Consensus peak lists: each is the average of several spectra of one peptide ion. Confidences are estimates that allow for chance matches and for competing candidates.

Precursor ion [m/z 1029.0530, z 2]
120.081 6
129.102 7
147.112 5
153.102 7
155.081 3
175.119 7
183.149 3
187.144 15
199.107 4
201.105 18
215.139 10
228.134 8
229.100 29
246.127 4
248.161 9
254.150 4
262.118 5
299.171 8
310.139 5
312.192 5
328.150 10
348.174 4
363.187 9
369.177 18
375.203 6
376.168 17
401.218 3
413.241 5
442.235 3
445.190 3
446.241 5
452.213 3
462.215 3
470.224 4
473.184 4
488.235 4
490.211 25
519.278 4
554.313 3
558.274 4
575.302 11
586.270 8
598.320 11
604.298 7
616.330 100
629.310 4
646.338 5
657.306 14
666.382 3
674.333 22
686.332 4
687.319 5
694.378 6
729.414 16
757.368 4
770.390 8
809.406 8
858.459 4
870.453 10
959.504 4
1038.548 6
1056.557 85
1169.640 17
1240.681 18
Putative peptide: TLPMFNLAIPTELPGVDTK [0.99]
Elemental formula: C94H153N21O28S
Stretches of unproven order: T1-L2, M4-L7, G15-V16
Fragment assignments:
147.112  y1 +K
248.161  y2 +T
363.187  y3 +D
519.278  y5 +GV
616.330  y6 +P
729.414  y7 +L
858.459  y8 +E
959.504  y9 +T
1056.557  y10 +P
1169.640  y11 +I
1240.681  y12 +A
215.139  b2 +TL
312.192  b3 +P
129.102  y1-H2O
598.320  y6-H2O
1038.548  y10-H2O
686.332  b6-H2O
687.319  b6-NH3
870.453  b8-H2O
187.144  a2
155.081  PG internal
199.107  PT internal
201.105  PM-CO internal
228.134  NL internal
229.100  PM internal
254.150  PGV internal
262.118  FN internal
299.171  NLA internal
310.139  PTE-H2O internal
328.150  PTE internal
369.177  PGVD internal
375.203  FNL internal
376.168  PMF internal
446.241  FNLA internal
470.224  PGVDT internal
490.211  PMFN internal
674.333  PMFNLA internal
120.081  imm. F

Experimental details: Source organism: Escherichia coli. Precursor fragmentation: HCD.